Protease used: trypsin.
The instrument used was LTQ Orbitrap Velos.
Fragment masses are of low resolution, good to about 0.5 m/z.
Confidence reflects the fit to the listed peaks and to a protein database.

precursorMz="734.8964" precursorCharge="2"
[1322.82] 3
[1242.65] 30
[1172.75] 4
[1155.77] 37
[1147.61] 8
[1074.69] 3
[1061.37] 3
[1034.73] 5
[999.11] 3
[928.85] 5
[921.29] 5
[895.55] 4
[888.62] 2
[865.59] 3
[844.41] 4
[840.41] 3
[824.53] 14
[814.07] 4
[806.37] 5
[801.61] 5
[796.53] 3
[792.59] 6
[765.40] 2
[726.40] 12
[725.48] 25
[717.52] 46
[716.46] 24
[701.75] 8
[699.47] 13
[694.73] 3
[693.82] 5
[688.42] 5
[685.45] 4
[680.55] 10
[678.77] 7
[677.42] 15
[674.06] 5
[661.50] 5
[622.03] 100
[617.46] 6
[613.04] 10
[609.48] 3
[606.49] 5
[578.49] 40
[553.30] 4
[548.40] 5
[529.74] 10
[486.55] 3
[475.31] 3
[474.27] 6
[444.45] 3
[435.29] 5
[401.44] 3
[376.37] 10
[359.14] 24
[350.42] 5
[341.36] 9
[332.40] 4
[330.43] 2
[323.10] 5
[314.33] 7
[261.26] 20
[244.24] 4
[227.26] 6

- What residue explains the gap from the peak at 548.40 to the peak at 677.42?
  The spacing comes out at 129.02. That corresponds to glutamate (E), residue mass 129.04.

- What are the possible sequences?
  LISPYAFELLM[Oxidation]R (99%)

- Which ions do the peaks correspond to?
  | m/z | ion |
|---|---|
| 227.26 | b2 |
| 314.33 | b3 |
| 435.29 | y3 |
| 529.74 | y8^2 |
| 548.40 | y4 |
| 578.49 | y9^2 |
| 613.04 | y10-H2O^2 |
| 617.46 | a6 |
| 622.03 | y10^2 |
| 677.42 | y5 |
| 792.59 | b7 |
| 806.37 | y6-H2O |
| 824.53 | y6 |
| 895.55 | y7 |
| 1034.73 | b9 |
| 1147.61 | b10 |
| 1155.77 | y9 |
| 1242.65 | y10 |

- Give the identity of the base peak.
  m/z 622.03, ion y10^2, the last 10 residues (SPYAFELLMR), charge 2+.

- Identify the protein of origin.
  Transmembrane protein (AXX17_At3g11820, A0A178VMQ3), residues 275 to 286; number of other genes with the same peptide: 1.

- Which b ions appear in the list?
  b2, b3, b7, b9 and b10.

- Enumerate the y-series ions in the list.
  y3, y4, y5, y6, y7, y8, y9 and y10.